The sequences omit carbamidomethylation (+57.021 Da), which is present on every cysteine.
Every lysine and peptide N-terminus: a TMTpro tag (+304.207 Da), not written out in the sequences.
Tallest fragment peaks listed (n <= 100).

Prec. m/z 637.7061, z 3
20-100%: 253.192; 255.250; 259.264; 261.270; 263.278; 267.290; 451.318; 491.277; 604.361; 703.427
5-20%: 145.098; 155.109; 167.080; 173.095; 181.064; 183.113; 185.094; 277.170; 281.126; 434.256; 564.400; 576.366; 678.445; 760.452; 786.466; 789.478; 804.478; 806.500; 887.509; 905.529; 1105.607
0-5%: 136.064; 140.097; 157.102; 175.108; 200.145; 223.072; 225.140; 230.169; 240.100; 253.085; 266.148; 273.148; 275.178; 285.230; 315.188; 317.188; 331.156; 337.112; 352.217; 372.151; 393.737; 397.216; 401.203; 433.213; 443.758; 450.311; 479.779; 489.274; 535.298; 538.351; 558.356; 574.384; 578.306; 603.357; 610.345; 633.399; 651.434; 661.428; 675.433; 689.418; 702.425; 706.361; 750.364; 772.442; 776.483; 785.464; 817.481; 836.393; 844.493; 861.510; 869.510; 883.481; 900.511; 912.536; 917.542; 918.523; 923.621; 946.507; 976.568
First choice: EGIVTTAEQNIK
Certainty: 99%
Modified residues: only the fixed ones; Chemical formula: C71[13C]14H145N17[15N]4O27; Monoisotopic mass: 1910.0970 Da; Precursor mass error: -0.3 ppm; Matched intensity: 32%; Residues the ladder does not order: none
What each peak is:
| m/z | ion |
|---|---|
| 451.318 | y(1) |
| 564.400 | y(2) |
| 678.445 | y(3) |
| 806.500 | y(4) |
| 434.256 | b(1) |
| 491.277 | b(2) |
| 604.361 | b(3) |
| 703.427 | b(4) |
| 804.478 | b(5) |
| 905.529 | b(6) |
| 976.568 | b(7) |
| 1105.607 | b(8) |
| 661.428 | y(3)-NH3 |
| 789.478 | y(4)-NH3 |
| 917.542 | y(5)-H2O |
| 918.523 | y(5)-NH3 |
| 786.466 | b(5)-H2O |
| 887.509 | b(6)-H2O |
| 576.366 | a(3) |
| 675.433 | a(4) |
| 776.483 | a(5) |
| 372.151 | internal EQN |

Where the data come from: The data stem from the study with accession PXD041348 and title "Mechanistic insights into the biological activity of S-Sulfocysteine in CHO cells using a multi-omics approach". Organism of origin: Cricetulus griseus. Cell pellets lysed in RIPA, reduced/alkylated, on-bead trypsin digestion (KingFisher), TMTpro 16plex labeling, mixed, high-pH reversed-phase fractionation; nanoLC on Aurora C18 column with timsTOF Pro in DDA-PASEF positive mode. Sample details: run type: fraction series; strain: CHO-K1 GS; material: cells; extract: tryptic peptides, high pH reversed-phase fraction; fraction: fraction 2. Digested with trypsin. Tandem mass spectra were obtained on timsTOF Pro.